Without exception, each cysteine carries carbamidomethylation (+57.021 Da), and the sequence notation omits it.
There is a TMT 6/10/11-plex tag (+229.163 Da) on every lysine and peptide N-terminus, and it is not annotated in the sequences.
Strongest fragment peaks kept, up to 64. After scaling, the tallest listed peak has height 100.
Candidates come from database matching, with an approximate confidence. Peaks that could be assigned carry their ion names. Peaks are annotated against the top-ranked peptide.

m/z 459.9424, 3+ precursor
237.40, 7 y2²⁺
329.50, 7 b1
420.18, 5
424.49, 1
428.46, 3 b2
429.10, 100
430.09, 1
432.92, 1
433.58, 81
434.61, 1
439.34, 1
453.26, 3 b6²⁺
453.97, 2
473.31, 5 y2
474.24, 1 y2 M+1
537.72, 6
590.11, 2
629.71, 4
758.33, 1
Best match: VVSQDFPK (confidence 90%)
Mods: only the fixed ones
Calculated monoisotopic mass: 1376.8069 Da
Precursor mass error: -1.1 ppm
Share of listed intensity explained: 11%
Bond coverage: 3 of 7
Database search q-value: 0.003
Source protein: Glutamate receptor 1 (Gria1, P23818)
Residues: 879-886
Precursor neutral mass: 1376.805 Da

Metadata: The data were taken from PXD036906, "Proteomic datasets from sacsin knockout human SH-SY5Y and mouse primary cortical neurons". The specimen is from Mus musculus. The protease used was trypsin. Method used for fragmentation: CID. The fragment scans are low resolution (about ±0.5 m/z).